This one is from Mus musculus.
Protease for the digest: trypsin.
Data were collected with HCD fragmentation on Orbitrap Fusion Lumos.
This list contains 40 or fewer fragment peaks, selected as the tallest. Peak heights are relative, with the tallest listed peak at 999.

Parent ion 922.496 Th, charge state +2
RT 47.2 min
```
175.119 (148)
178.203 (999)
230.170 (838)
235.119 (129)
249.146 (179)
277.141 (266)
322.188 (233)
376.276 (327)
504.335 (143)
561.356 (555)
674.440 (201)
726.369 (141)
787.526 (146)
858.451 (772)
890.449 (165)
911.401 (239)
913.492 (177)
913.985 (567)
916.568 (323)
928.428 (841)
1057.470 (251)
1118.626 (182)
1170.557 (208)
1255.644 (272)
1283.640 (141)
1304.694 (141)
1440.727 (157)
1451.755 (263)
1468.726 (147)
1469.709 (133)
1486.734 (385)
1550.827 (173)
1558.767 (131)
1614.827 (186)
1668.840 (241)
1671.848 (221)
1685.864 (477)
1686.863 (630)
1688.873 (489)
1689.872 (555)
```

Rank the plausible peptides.
RHVFGESDELIGQK(+229.16)
P(correct): 0.99

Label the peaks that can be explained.
b8 928.428
cleaved tag 230.170
precursor-NH3^2+ 913.985
y3 561.356
y1 376.276
y6 916.568
a11 1255.644
b2-NH3 277.141
y11 1451.755
b9 1057.470
b8-NH3 911.401
b10 1170.557
y4 674.440
y8 1118.626
precursor-H2O^2+ 913.492
y12 1550.827
a13 1440.727
b13 1468.726
y5 787.526
y2 504.335
b6 726.369
y10 1304.694
b11 1283.640

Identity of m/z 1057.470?
It is b9 at m/z 1057.470: the first 9 residues (RHVFGESDE), charge 1+.

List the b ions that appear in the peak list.
b6, b8, b9, b10, b11 and b13.

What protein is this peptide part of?
Triosephosphate isomerase (Tpi1, P17751), residues 100 to 113.